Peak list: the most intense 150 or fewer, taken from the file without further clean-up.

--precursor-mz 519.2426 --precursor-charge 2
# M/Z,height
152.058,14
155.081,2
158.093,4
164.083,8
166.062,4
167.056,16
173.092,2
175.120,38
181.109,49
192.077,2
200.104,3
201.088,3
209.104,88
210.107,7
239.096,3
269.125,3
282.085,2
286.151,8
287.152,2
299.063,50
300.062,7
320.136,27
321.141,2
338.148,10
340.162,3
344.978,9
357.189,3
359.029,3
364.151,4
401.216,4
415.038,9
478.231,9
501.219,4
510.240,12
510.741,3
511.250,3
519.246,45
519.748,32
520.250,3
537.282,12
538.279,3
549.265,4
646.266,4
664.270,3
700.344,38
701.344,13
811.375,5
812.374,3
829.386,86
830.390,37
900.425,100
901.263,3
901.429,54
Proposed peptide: HAEYYAQR
P(correct): 0.99
Monoisotopic mass: 1036.4726 Da | Intensity explained: 81% | Bond coverage: 6 of 7 | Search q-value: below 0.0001 | Protein match: NADH-dependent flavin oxidoreductase, Oye family (SPO2615, Q5LQ81) | Precursor neutral mass: 1036.471 Da | Order not fixed by the main ion series: A6-Q7
Ions assigned:
m/z 175.120: y1
m/z 537.282: y4
m/z 700.344: y5
m/z 829.386: y6
m/z 900.425: y7
m/z 209.104: b2
m/z 338.148: b3
m/z 664.270: b5
m/z 158.093: y1-NH3
m/z 286.151: y2-NH3
m/z 357.189: y3-NH3
m/z 811.375: y6-H2O
m/z 320.136: b3-H2O
m/z 646.266: b5-H2O
m/z 181.109: a2
m/z 510.240: parent-H2O++
m/z 519.246: parent++
m/z 173.092: internal AE-CO
m/z 200.104: internal AQ
m/z 201.088: internal AE
m/z 364.151: internal AEY
m/z 210.107: b2 isotope
m/z 287.152: y2-NH3 isotope
m/z 321.141: b3-H2O isotope
m/z 510.741: parent-H2O++ isotope
m/z 519.748: parent++ isotope
m/z 520.250: parent++ 2nd isotope
m/z 701.344: y5 isotope
m/z 812.374: y6-H2O isotope
m/z 830.390: y6 isotope
m/z 901.429: y7 isotope

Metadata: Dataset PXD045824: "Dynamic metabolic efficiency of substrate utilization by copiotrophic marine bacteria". The study's record names Alteromonas macleodii and Ruegeria pomeroyi DSS-3. The sample: strain: DSS-3; material: cells; medium: acetate. The digesting enzyme was trypsin. Analysis was carried out on Orbitrap Fusion.